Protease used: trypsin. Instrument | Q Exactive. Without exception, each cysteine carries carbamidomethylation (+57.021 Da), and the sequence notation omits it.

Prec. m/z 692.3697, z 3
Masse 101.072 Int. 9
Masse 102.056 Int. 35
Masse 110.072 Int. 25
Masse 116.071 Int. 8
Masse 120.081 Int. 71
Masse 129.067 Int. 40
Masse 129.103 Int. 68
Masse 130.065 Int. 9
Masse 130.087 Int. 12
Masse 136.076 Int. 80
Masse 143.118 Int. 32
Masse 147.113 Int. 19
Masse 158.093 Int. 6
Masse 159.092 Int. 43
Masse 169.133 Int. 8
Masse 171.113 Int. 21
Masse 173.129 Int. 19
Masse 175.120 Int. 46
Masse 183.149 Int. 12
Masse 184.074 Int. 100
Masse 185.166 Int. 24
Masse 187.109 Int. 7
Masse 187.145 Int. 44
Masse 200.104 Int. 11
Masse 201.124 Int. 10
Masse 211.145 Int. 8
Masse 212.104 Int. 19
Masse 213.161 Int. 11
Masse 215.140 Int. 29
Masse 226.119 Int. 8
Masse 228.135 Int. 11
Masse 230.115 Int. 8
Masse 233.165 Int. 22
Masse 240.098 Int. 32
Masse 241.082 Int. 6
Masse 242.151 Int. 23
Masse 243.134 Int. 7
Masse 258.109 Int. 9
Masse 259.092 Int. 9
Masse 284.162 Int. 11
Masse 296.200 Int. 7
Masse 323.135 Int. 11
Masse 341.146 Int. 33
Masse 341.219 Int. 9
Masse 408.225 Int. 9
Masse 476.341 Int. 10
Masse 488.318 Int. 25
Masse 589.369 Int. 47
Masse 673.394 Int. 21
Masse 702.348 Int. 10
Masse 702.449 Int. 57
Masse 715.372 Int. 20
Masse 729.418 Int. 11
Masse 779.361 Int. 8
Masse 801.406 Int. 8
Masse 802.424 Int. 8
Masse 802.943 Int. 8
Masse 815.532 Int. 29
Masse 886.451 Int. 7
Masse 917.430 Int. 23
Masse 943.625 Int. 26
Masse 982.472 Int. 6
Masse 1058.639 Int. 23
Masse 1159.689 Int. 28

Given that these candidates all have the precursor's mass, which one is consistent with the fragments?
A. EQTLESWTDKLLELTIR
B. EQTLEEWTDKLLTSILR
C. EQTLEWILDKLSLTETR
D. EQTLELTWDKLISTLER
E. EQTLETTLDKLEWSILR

Result: B, EQTLEEWTDKLLTSILR.

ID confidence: very strong
Matched peaks:
y1 +R	175.120
y4 +SIL	488.318
y5 +T	589.369
y6 +L	702.449
y7 +L	815.532
y8 +K	943.625
y9 +D	1058.639
y10 +T	1159.689
y11^2 +W	673.394
y13^2 +EE	802.424
b2 +EQ	258.109
y1-17	158.093
y12-17^2	729.418
b2-18	240.098
b2-17	241.082
b3-18	341.146
a1	102.056
a2	230.115
immonium Q	101.072
immonium W	159.092